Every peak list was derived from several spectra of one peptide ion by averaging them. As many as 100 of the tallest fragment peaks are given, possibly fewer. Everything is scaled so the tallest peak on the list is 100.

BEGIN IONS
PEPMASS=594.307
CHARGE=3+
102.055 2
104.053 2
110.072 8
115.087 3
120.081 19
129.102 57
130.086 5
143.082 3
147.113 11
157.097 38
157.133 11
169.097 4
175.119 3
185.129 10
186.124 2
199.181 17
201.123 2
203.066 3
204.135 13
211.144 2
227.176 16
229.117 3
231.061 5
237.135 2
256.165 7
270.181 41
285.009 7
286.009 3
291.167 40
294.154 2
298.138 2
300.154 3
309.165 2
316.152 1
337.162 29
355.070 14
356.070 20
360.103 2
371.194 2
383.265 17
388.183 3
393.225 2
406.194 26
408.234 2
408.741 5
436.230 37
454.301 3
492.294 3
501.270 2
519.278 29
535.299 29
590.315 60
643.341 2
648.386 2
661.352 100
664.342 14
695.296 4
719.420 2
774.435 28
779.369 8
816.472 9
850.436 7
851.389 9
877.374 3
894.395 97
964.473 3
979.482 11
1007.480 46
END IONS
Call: (+43.01)-GVHVVEDDLLAALDSGK (near certain, 99%)
Mods: carbamylation on the N-terminus; Calculated mass: 1779.9003 Da; Protein's organism: Escherichia coli; Stretches of unproven order: G1-H3
Annotation: 102.055 -> E immonium, 110.072 -> H immonium, 115.087 -> int. AA-CO, 129.102 -> y1-H2O, 130.086 -> y1-NH3, 143.082 -> int. AA, 147.113 -> y1, 157.133 -> int. LA-CO, 185.129 -> int. LA, 186.124 -> y2-H2O, 199.181 -> int. LL-CO, 201.123 -> int. VE-CO, 203.066 -> int. DS, 204.135 -> y2, 227.176 -> int. LL, 229.117 -> int. VE, 231.061 -> int. DD, 237.135 -> int. VH, 256.165 -> int. LAA, 291.167 -> y3, 298.138 -> int. LDS-H2O, 300.154 -> int. ALD, 309.165 -> a3, 316.152 -> int. LDS, 337.162 -> b3, 360.103 -> int. EDD, 371.194 -> int. AALD, 388.183 -> y4-H2O, 406.194 -> y4, 408.234 -> a4, 436.230 -> b4, 501.270 -> y5-H2O, 519.278 -> y5, 535.299 -> b5, 590.315 -> y6, 643.341 -> y7-H2O, 661.352 -> y7, 664.342 -> b6, 774.435 -> y8, 779.369 -> b7, 894.395 -> b8, 979.482 -> a9, 1007.480 -> b9

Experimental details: Sample species: Escherichia coli. The spectra were recorded with HCD fragmentation.